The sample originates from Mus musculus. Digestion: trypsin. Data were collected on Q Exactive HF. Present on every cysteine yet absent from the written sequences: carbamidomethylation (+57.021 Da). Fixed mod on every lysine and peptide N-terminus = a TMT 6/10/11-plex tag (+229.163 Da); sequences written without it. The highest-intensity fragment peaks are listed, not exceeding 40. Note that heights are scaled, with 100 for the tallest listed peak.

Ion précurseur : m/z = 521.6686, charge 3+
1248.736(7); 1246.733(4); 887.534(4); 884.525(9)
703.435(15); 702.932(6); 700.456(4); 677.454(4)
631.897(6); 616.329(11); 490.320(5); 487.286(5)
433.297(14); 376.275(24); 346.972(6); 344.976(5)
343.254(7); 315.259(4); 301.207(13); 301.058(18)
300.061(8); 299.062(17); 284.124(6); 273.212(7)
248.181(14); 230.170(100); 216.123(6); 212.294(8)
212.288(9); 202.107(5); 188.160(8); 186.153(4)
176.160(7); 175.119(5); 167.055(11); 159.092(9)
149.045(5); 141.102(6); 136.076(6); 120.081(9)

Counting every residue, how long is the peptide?
Peptide length = 7 residues.

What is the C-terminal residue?
Lysine, written K.

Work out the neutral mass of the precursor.
In daltons, 1561.984, from (m/z − 1.00728) × 3.

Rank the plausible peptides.
AWEITKK
Confidence: confident

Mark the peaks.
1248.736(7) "?"; 1246.733(4) "?"; 887.534(4) "?"; 884.525(9) "?"
703.435(15) "?"; 702.932(6) "?"; 700.456(4) "?"; 677.454(4) "?"
631.897(6) "y6++"; 616.329(11) "b3"; 490.320(5) "?"; 487.286(5) "b2"
433.297(14) "?"; 376.275(24) "y1"; 346.972(6) "?"; 344.976(5) "?"
343.254(7) "?"; 315.259(4) "?"; 301.207(13) "b1"; 301.058(18) "?"
300.061(8) "?"; 299.062(17) "?"; 284.124(6) "?"; 273.212(7) "a1"
248.181(14) "?"; 230.170(100) "cleaved tag"; 216.123(6) "?"; 212.294(8) "?"
212.288(9) "?"; 202.107(5) "?"; 188.160(8) "?"; 186.153(4) "?"
176.160(7) "?"; 175.119(5) "?"; 167.055(11) "?"; 159.092(9) "Imm-W"
149.045(5) "?"; 141.102(6) "?"; 136.076(6) "?"; 120.081(9) "?"

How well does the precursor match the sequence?
+2.5 ppm, based on a calculated m/z of 521.6673.

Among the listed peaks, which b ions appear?
b1, b2 and b3.

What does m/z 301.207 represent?
m/z 301.207 corresponds to b1, i.e. the first residue (A), charge 1+.

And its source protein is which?
Glycogen phosphorylase, brain form (Pygb, Q8CI94), residues 365 to 371; the same sequence is also encoded elsewhere (other genes: 1).